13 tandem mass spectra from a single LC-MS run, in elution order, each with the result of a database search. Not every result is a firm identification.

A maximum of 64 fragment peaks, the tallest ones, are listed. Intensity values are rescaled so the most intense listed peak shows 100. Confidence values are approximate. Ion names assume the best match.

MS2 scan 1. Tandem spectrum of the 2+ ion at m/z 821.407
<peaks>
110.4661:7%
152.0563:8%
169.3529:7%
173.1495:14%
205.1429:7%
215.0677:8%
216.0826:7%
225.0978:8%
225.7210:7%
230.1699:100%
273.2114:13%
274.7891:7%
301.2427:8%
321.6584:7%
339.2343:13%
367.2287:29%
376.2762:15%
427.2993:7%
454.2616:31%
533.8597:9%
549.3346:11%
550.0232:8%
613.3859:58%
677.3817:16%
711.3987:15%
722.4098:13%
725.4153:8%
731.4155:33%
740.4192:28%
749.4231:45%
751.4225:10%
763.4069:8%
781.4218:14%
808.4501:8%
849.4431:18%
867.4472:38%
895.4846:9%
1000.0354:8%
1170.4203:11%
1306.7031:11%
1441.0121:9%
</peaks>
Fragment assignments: [(376.28, "y(1)"), (677.38, "y(4)"), (367.23, "b(1)"), (454.26, "b(2)"), (711.40, "b(5)"), (613.39, "y(4)-CH4SO"), (549.33, "b(3)-H2O"), (867.45, "b(7)-H3PO4"), (339.23, "a(1)"), (230.17, "cleaved tag")]
Best hit: [TMT6plex]-HSLSGSS[Phospho]PGM[Oxidation]K[TMT6plex] (prob. 85%); [TMT6plex]-HSLSGS[Phospho]SPGM[Oxidation]K[TMT6plex] (prob. 10%)
Explained intensity: 47%
Precursor neutral mass: 1640.799 Da

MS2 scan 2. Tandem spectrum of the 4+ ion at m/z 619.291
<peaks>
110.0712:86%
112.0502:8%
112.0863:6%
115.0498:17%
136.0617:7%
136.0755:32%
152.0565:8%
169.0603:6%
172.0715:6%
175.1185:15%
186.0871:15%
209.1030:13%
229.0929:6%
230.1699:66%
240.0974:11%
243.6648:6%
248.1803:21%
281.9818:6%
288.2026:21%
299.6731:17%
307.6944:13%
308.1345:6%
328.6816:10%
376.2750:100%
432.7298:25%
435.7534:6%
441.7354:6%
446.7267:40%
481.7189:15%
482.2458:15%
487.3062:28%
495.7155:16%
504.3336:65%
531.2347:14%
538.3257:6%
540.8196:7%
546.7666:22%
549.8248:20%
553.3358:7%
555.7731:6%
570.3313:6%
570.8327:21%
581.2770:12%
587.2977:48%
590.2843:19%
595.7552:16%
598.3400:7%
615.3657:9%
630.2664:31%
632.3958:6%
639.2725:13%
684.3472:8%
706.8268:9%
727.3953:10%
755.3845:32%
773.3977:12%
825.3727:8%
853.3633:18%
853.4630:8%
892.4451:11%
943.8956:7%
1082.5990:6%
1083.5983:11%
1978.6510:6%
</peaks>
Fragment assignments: [(376.28, "y(1)"), (504.33, "y(2)"), (632.40, "y(3)"), (853.36, "b(7)"), (495.72, "b(8)++"), (531.23, "b(9)++"), (595.76, "b(10)++"), (639.27, "b(11)++"), (487.31, "y(2)-NH3"), (615.37, "y(3)-NH3"), (587.30, "b(5)-H3PO4"), (684.35, "b(6)-H3PO4"), (755.38, "b(7)-H3PO4"), (892.45, "b(8)-H3PO4"), (446.73, "b(8)-H3PO4++"), (482.25, "b(9)-H3PO4++"), (546.77, "b(10)-H3PO4++"), (590.28, "b(11)-H3PO4++"), (630.27, "b(11)-H2O++"), (825.37, "a(7)"), (115.05, "int(GG)"), (172.07, "int(GGG)"), (186.09, "int(GQ)"), (209.10, "int(AH)"), (229.09, "int(GGGG)"), (110.07, "immonium H"), (136.08, "immonium Y"), (230.17, "cleaved tag")]
Best hit: [TMT6plex]-GSSGS[Phospho]PAHAESYSSGGGGQQK[TMT6plex] (prob. 80%); [TMT6plex]-GSS[Phospho]GSPAHAESYSSGGGGQQK[TMT6plex] (prob. 10%); [TMT6plex]-GS[Phospho]SGSPAHAESYSSGGGGQQK[TMT6plex] (prob. 10%)
Precursor neutral mass: 2473.135 Da

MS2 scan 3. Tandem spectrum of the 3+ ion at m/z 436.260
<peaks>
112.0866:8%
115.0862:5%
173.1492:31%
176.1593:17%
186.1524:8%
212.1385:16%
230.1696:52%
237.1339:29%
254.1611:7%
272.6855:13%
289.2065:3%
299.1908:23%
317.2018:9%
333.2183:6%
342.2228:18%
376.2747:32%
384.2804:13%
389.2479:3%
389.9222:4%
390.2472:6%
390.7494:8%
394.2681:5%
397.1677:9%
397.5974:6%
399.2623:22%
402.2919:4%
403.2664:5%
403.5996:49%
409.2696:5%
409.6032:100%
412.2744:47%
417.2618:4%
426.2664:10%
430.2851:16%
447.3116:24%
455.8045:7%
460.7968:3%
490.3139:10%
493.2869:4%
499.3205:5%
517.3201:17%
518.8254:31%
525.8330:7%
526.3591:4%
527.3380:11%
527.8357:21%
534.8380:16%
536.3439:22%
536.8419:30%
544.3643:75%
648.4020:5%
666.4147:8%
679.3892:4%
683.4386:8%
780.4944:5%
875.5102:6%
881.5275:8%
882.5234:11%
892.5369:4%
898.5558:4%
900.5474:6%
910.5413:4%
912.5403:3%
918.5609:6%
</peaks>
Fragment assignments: [(376.27, "y(1)"), (447.31, "y(2)"), (544.36, "y(3)"), (272.69, "y(3)++"), (399.26, "y(5)++"), (455.80, "y(6)++"), (397.17, "b(1)"), (430.29, "y(2)-NH3"), (527.34, "y(3)-NH3"), (683.44, "y(4)-NH3"), (342.22, "y(4)-NH3++"), (780.49, "y(5)-NH3"), (390.75, "y(5)-NH3++"), (412.27, "b(2)-H3PO4"), (333.22, "b(4)-H3PO4++"), (417.26, "b(6)-H3PO4++"), (403.60, "p-H3PO4+++"), (112.09, "immonium R-NH3"), (230.17, "cleaved tag")]
Best hit: [TMT6plex]-S[Phospho]LPRPAK[TMT6plex] (prob. 99%)
Explained intensity: 43%
Precursor neutral mass: 1305.758 Da

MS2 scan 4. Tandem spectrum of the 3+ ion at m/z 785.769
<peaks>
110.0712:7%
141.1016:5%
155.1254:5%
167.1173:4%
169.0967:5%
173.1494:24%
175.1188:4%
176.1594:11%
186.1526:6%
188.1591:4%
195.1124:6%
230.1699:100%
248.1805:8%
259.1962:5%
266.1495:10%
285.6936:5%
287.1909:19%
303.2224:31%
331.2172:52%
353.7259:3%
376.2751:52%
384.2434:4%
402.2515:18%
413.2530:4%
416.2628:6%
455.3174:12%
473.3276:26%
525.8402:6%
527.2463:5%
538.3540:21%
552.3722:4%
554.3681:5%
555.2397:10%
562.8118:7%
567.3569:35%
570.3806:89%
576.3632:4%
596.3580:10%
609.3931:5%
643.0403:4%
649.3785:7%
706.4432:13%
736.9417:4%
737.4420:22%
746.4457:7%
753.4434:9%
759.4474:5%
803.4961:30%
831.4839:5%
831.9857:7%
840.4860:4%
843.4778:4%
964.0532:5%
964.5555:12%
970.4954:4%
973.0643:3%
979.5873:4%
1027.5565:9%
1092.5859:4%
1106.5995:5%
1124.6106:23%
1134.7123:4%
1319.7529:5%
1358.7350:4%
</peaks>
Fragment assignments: [(376.28, "y(1)"), (473.33, "y(2)"), (570.38, "y(3)"), (285.69, "y(3)++"), (843.48, "y(6)"), (1027.56, "y(8)"), (1124.61, "y(9)"), (562.81, "y(9)++"), (331.22, "b(1)"), (596.36, "b(4)"), (525.84, "b(6)++"), (455.32, "y(2)-H2O"), (552.37, "y(3)-H2O"), (1106.60, "y(9)-H2O"), (831.48, "y(12)-H3PO4++"), (964.05, "y(15)-H3PO4++"), (567.36, "b(7)-H3PO4++"), (303.22, "a(1)"), (141.10, "int(PA-CO)"), (167.12, "int(PP-CO)"), (169.10, "int(PA)"), (195.11, "int(PP)"), (266.15, "int(PPA)"), (555.24, "int(PPSSGE)"), (230.17, "cleaved tag"), (831.99, "y(12)-H3PO4++ isotope")]
Best hit: [TMT6plex]-TPPAPK[TMT6plex]T[Phospho]PPSSGEPPK[TMT6plex] (prob. 99%)
Explained intensity: 63%
Precursor neutral mass: 2354.285 Da

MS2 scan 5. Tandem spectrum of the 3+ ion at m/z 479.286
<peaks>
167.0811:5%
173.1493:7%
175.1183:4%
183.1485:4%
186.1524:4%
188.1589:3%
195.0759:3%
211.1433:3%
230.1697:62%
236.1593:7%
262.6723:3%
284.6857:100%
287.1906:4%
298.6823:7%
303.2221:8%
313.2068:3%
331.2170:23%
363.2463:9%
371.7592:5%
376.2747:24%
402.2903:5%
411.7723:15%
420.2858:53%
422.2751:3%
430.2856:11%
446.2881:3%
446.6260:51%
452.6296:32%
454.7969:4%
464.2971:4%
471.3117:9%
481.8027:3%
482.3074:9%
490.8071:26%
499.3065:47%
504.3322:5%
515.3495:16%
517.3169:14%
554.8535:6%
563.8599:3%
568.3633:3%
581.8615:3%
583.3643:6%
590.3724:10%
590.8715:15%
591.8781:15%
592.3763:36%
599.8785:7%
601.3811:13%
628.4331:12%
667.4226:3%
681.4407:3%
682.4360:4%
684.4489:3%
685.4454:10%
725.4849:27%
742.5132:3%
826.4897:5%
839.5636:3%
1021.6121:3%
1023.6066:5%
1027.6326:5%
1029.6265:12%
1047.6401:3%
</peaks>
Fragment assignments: [(376.27, "y(1)"), (742.51, "y(4)"), (371.76, "y(4)++"), (839.56, "y(5)"), (420.29, "y(5)++"), (331.22, "b(1)"), (430.29, "b(2)"), (515.35, "y(2)-NH3"), (628.43, "y(3)-NH3"), (725.48, "y(4)-NH3"), (363.25, "y(4)-NH3++"), (411.77, "y(5)-NH3++"), (454.80, "y(6)-H3PO4++"), (504.33, "y(7)-H3PO4++"), (499.31, "b(3)-H3PO4"), (481.80, "b(7)-H3PO4++"), (303.22, "a(1)"), (402.29, "a(2)"), (446.63, "p-H3PO4+++"), (464.30, "int(PPIR)"), (230.17, "cleaved tag")]
Best hit: [TMT6plex]-TVS[Phospho]PPIRK[TMT6plex] (prob. 99%)
Explained intensity: 48%
Precursor neutral mass: 1434.836 Da

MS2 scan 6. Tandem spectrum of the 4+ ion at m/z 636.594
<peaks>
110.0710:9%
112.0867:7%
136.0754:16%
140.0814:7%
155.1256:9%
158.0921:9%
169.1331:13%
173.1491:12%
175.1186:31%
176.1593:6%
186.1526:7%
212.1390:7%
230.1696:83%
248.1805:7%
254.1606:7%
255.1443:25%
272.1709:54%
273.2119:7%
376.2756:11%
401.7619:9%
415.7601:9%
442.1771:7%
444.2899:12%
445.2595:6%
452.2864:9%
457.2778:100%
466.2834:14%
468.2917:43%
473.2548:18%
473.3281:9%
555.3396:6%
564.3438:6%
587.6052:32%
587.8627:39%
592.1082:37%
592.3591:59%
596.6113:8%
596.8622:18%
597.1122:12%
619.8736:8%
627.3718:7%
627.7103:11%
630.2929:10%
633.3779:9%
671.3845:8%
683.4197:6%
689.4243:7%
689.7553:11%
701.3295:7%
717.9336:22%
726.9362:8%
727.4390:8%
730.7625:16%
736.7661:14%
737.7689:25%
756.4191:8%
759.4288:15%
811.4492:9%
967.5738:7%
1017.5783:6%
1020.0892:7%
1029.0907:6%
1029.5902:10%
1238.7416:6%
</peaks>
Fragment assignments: [(175.12, "y(1)"), (272.17, "y(2)"), (468.29, "y(4)"), (473.25, "b(3)"), (415.76, "b(4)++"), (158.09, "y(1)-NH3"), (254.16, "y(2)-H2O"), (255.14, "y(2)-NH3"), (1238.74, "y(10)-H3PO4"), (619.87, "y(10)-H3PO4++"), (717.93, "y(12)-H3PO4++"), (457.28, "b(5)-H3PO4++"), (555.34, "b(7)-H3PO4++"), (445.26, "a(3)"), (112.09, "immonium R-NH3"), (230.17, "cleaved tag")]
Best hit: [TMT6plex]-GGEK[TMT6plex]T[Phospho]PVSGSLK[TMT6plex]S[Phospho]PVPR (prob. 80%); [TMT6plex]-GGEK[TMT6plex]T[Phospho]PVSGS[Phospho]LK[TMT6plex]SPVPR (prob. 15%); [TMT6plex]-GGEK[TMT6plex]T[Phospho]PVS[Phospho]GSLK[TMT6plex]SPVPR (prob. 5%)
Precursor neutral mass: 2542.347 Da

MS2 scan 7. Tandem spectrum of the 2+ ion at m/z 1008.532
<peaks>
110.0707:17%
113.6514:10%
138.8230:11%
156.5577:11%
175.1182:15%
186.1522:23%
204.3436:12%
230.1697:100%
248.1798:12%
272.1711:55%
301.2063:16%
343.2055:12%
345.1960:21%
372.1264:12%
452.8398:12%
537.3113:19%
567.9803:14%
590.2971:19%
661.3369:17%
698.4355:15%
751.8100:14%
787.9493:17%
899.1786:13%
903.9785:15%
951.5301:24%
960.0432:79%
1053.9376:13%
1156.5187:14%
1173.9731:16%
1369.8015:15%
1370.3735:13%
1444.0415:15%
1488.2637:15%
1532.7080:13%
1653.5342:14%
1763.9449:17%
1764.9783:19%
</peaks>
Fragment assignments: [(175.12, "y(1)"), (272.17, "y(2)"), (345.20, "b(1)"), (590.30, "b(4)"), (661.34, "b(5)"), (537.31, "y(5)-H3PO4"), (230.17, "cleaved tag")]
Best hit: [TMT6plex]-DTGSALSYK[TMT6plex]PVS[Phospho]PR (prob. 85%)
Explained intensity: 33%
Precursor neutral mass: 2015.049 Da

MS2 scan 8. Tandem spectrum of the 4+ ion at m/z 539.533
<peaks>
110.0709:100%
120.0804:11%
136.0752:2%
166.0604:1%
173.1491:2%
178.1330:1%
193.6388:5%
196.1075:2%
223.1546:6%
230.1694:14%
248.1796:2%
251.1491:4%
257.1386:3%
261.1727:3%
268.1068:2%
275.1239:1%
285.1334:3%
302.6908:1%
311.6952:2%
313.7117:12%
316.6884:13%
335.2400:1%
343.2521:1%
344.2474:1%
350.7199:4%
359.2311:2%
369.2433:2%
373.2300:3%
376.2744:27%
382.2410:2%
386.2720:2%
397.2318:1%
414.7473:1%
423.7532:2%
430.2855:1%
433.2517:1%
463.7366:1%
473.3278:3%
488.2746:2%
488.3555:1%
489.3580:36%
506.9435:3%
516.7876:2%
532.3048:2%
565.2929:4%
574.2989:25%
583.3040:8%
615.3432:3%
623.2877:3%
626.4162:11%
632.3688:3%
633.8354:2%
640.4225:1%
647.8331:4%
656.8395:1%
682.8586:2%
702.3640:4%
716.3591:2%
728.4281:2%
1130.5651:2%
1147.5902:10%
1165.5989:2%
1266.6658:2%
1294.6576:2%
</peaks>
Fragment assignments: [(376.27, "y(1)"), (489.36, "y(2)"), (626.42, "y(3)"), (313.71, "y(3)++"), (382.24, "y(4)++"), (656.84, "y(9)++"), (386.27, "b(1)"), (193.64, "b(1)++"), (623.29, "b(8)++"), (532.30, "b(2)-NH3"), (632.37, "b(3)-H3PO4"), (316.69, "b(3)-H3PO4++"), (373.23, "b(4)-H3PO4++"), (423.75, "b(5)-H3PO4++"), (463.74, "b(5)-H2O++"), (488.27, "b(6)-H3PO4++"), (516.79, "b(7)-H3PO4++"), (1147.59, "b(8)-H3PO4"), (574.30, "b(8)-H3PO4++"), (1294.66, "b(9)-H3PO4"), (647.83, "b(9)-H3PO4++"), (716.36, "b(10)-H3PO4++"), (223.15, "int(HL-CO)"), (251.15, "int(HL)"), (257.14, "int(FH-CO)"), (275.12, "int(HH)"), (285.13, "int(FH)"), (110.07, "immonium H"), (120.08, "immonium F"), (136.08, "immonium Y"), (230.17, "cleaved tag")]
Best hit: [TMT6plex]-RYT[Phospho]LTEGDFHHLK[TMT6plex] (prob. 99%)
Explained intensity: 82%
Precursor neutral mass: 2154.103 Da

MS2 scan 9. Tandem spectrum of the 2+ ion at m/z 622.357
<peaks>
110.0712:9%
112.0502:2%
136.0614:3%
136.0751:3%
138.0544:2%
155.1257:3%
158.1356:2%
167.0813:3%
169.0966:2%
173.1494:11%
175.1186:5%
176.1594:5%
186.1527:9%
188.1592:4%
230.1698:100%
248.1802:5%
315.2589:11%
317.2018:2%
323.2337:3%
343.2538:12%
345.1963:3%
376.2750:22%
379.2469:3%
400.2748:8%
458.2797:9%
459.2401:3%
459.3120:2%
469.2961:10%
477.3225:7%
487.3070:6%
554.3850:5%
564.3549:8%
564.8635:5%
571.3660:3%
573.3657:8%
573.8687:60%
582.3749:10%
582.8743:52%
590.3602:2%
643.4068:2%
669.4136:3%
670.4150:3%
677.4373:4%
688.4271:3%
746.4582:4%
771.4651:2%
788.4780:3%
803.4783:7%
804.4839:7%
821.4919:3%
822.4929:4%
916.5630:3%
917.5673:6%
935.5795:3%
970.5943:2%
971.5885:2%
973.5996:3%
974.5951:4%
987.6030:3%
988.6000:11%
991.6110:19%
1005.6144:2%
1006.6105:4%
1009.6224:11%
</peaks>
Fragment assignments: [(376.28, "y(1)"), (477.32, "y(2)"), (564.35, "y(3)"), (677.44, "y(4)"), (343.25, "b(1)"), (400.27, "b(2)"), (459.31, "y(2)-H2O"), (746.46, "y(5)-H3PO4"), (803.48, "y(6)-H3PO4"), (469.30, "b(3)-H3PO4"), (582.37, "b(4)-H3PO4"), (669.41, "b(5)-H3PO4"), (315.26, "a(1)"), (573.37, "p-H3PO4++"), (230.17, "cleaved tag")]
Best hit: [TMT6plex]-LGS[Phospho]LSTK[TMT6plex] (prob. 95%)
Explained intensity: 40%
Precursor neutral mass: 1242.699 Da

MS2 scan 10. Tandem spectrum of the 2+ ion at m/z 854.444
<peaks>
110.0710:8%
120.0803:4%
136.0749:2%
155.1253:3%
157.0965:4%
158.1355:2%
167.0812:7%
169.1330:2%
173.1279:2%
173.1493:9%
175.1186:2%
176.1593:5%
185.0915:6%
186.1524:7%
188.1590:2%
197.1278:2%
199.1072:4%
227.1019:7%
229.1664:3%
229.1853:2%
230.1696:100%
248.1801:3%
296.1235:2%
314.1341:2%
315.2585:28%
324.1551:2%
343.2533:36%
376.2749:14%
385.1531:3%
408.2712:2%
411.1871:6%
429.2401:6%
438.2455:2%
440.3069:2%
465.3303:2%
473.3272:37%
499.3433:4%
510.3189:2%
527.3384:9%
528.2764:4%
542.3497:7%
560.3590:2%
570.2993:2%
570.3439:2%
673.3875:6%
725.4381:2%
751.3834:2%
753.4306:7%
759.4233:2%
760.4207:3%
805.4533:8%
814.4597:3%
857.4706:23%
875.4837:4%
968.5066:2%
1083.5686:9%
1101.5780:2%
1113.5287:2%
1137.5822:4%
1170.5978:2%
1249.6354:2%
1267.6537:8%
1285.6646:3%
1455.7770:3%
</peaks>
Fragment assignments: [(376.27, "y(1)"), (473.33, "y(2)"), (343.25, "b(1)"), (440.31, "b(2)"), (527.34, "b(3)"), (753.43, "b(5)"), (542.35, "y(3)-H3PO4"), (673.39, "y(4)-H3PO4"), (760.42, "y(5)-H3PO4"), (857.47, "y(6)-H3PO4"), (429.24, "y(6)-H3PO4++"), (1083.57, "y(8)-H3PO4"), (1170.60, "y(9)-H3PO4"), (1267.65, "y(10)-H3PO4"), (1137.58, "b(9)-H3PO4"), (315.26, "a(1)"), (499.34, "a(3)"), (725.44, "a(5)"), (805.45, "p-H3PO4++"), (157.10, "int(PS-CO)"), (167.08, "int(PS-H2O)"), (185.09, "int(PS)"), (199.11, "int(PE-CO)"), (227.10, "int(PE)"), (296.12, "int(SPE-H2O)"), (314.13, "int(SPE)"), (324.16, "int(PEP)"), (411.19, "int(PSPE)"), (230.17, "cleaved tag")]
Best hit: [TMT6plex]-LPSPEPSMS[Phospho]PK[TMT6plex] (prob. 65%); [TMT6plex]-LPSPEPS[Phospho]MSPK[TMT6plex] (prob. 30%)
Precursor neutral mass: 1706.873 Da

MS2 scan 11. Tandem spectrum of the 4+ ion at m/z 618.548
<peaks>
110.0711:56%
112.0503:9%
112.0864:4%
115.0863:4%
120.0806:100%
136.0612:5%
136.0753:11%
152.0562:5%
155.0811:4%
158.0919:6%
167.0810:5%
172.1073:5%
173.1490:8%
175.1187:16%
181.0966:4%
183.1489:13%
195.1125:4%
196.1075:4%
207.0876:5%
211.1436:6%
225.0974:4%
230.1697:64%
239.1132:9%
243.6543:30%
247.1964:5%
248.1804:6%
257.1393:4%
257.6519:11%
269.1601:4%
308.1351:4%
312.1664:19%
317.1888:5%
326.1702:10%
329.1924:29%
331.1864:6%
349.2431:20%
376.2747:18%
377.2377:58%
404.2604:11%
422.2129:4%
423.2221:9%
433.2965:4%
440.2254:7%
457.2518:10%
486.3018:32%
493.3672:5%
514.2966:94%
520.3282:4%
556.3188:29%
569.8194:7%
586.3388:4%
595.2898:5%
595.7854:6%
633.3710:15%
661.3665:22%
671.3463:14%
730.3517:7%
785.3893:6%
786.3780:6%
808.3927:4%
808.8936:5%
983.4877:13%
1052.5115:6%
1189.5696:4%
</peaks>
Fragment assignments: [(175.12, "y(1)"), (329.19, "y(3)"), (457.25, "y(4)"), (556.32, "y(5)"), (671.35, "y(6)"), (785.39, "y(7)"), (983.49, "y(9)"), (377.24, "b(1)"), (514.30, "b(2)"), (257.65, "b(2)++"), (661.37, "b(3)"), (331.19, "b(3)++"), (158.09, "y(1)-NH3"), (312.17, "y(3)-NH3"), (440.23, "y(4)-NH3"), (1052.51, "y(10)-H3PO4"), (1189.57, "y(11)-H3PO4"), (595.29, "y(11)-H3PO4++"), (808.39, "y(15)-H3PO4++"), (349.24, "a(1)"), (486.30, "a(2)"), (633.37, "a(3)"), (155.08, "int(PG)"), (183.15, "int(PL-CO)"), (195.11, "int(PP)"), (211.14, "int(PL)"), (239.11, "int(TH)"), (326.17, "int(PLD)"), (423.22, "int(PPLD)"), (110.07, "immonium H"), (112.09, "immonium R-NH3"), (120.08, "immonium F"), (230.17, "cleaved tag"), (808.89, "y(15)-H3PO4++ isotope")]
Best hit: [TMT6plex]-FHFPPLDTHS[Phospho]PTNDVQPGR (prob. 98%)
Explained intensity: 78%
Precursor neutral mass: 2470.163 Da

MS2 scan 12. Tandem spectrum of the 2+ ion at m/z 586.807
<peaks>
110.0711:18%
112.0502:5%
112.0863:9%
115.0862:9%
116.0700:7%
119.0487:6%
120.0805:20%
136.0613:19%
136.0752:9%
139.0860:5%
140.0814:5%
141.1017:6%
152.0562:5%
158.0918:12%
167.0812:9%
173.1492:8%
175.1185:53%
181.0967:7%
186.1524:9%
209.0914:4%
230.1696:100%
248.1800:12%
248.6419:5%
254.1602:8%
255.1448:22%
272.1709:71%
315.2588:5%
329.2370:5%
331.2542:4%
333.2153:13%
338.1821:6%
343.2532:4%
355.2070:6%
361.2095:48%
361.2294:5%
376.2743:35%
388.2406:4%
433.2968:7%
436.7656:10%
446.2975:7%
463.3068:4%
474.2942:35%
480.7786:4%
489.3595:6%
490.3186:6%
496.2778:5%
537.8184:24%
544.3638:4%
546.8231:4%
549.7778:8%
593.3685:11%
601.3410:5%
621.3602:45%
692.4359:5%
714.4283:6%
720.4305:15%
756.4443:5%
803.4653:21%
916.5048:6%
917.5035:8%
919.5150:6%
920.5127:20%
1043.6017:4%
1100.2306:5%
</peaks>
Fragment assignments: [(175.12, "y(1)"), (272.17, "y(2)"), (361.21, "b(1)"), (474.29, "b(2)"), (621.36, "b(3)"), (720.43, "b(4)"), (158.09, "y(1)-NH3"), (254.16, "y(2)-H2O"), (255.14, "y(2)-NH3"), (355.21, "y(3)-H3PO4"), (601.34, "y(5)-H3PO4"), (714.43, "y(6)-H3PO4"), (803.47, "b(5)-H3PO4"), (333.22, "a(1)"), (446.30, "a(2)"), (593.37, "a(3)"), (692.44, "a(4)"), (537.82, "p-H3PO4++"), (112.09, "immonium R-NH3"), (120.08, "immonium F"), (230.17, "cleaved tag")]
Best hit: [TMT6plex]-MLFVT[Phospho]PR (prob. 99%)
Explained intensity: 62%
Precursor neutral mass: 1171.599 Da

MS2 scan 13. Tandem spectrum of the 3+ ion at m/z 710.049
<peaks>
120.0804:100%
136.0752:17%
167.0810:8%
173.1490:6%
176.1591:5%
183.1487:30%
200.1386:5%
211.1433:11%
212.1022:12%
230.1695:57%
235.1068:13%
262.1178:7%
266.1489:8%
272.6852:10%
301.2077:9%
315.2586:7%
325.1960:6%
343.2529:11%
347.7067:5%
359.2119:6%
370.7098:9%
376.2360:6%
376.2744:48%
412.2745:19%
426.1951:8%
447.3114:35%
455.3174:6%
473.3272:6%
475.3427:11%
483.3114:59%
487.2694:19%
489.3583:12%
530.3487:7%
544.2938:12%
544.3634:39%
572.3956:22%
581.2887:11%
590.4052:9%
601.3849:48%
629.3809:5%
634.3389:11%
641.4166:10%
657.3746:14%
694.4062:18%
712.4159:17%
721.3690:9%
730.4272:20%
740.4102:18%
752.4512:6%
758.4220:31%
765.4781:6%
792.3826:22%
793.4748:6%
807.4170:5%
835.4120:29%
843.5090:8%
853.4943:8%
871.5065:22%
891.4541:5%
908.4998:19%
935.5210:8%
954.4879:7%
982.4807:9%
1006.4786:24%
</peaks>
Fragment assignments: [(376.27, "y(1)"), (447.31, "y(2)"), (544.36, "y(3)"), (272.69, "y(3)++"), (641.42, "y(4)"), (752.45, "y(5)-NH3"), (412.27, "b(2)-H3PO4"), (712.42, "b(5)-H3PO4"), (792.38, "b(5)-H2O"), (230.17, "cleaved tag")]
Best hit: [TMT6plex]-S[Phospho]LTQARLLS[Phospho]QPPAK[TMT6plex] (prob. 50%); [TMT6plex]-S[Phospho]LT[Phospho]QARLLSQPPAK[TMT6plex] (prob. 30%); [TMT6plex]-SLT[Phospho]QARLLS[Phospho]QPPAK[TMT6plex] (prob. 10%)
Precursor neutral mass: 2127.125 Da
Probably co-isolated: [TMT6plex]-EGAFSNFPISEETIK[TMT6plex] (3+), giving b(3) 487.27, y(2) 489.36, y(3) 590.41, b(4) 634.34, b(5) 721.37, b(6) 835.41, y(6) 935.52, b(7) 982.48

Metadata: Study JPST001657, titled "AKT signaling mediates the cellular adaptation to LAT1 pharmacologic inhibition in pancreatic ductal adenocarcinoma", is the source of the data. Origin (species): Homo sapiens. The peptides result from digestion with trypsin. Measurements were performed with Q Exactive as the instrument.